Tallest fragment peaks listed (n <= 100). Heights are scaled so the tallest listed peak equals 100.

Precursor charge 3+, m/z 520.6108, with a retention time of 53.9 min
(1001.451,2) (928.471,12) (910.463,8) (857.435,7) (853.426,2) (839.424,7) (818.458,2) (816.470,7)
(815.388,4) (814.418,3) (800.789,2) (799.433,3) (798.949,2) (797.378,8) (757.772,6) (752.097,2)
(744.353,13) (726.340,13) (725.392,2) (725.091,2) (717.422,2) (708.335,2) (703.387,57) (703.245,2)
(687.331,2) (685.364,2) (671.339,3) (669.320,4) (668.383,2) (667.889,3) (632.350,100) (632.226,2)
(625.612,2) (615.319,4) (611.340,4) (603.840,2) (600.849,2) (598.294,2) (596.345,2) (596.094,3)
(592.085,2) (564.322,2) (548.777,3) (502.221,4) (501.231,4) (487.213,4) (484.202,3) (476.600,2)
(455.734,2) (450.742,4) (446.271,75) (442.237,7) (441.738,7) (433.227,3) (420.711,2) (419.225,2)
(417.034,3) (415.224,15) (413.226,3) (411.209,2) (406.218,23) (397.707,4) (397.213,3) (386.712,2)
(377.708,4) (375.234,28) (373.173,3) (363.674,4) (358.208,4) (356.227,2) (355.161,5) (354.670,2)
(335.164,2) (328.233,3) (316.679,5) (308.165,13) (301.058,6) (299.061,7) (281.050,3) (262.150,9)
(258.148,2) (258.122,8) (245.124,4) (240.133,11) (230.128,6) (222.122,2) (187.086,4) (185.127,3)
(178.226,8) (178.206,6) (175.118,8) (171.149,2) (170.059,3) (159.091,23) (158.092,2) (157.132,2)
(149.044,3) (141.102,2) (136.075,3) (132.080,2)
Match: EKDEK[+114.0429]IAWALSR (0.99)
Mods: a diglycine remnant of ubiquitin on K5 | Chemical formula: C68H110N20O22 | Precursor error: +0.1 ppm | Intensity explained: 66% | Bond coverage: 8 of 11 | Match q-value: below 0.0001 | Protein match: Lactoylglutathione lyase (GLO1, Q04760) | Organism: Homo sapiens | Residues whose order the peaks leave open: E1-D3, E4-K5
Assigned peaks: y5+ (632.35), y4+ (446.27), y6+ (703.39), y3+ (375.23), Imm-W (159.09), y5-NH3++ (308.17), b5-H2O+ (726.34), b5+ (744.35), b7+ (928.47), b2-H2O+ (240.13), y2+ (262.15), y1+ (175.12), b7-H2O+ (910.46), internal-AW (258.12), b6-H2O+ (839.42), b6+ (857.44), y7+ (816.47), internal-AW-CO (230.13), b3-H2O+ (355.16), y5++ (316.68), y2-NH3+ (245.12), y5-NH3+ (615.32), y3-NH3+ (358.21), internal-DEK[+114.0429] (487.21), b5-H2O++ (363.67), b3+ (373.17), b4-H2O+ (484.20), internal-IA (185.13), b8-H2O++ (548.78), internal-K[+114.0429]I-CO (328.23), internal-K[+114.0429]I (356.23), b7-H2O++ (455.73), y1-NH3+ (158.09), internal-IA-CO (157.13), b6-NH3++ (420.71)

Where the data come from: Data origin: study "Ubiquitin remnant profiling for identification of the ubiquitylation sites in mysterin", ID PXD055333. The sample is from Homo sapiens. Recorded for this sample: strain: HEK293T; material: cells; genotype: mysterin RZ finger mutant (H4509A) overexpression; extract: K-ε-GG ubiquitin remnant peptide enrichment. The digesting enzyme was trypsin. Spectra were acquired by HCD fragmentation; the instrument was Orbitrap Fusion Lumos.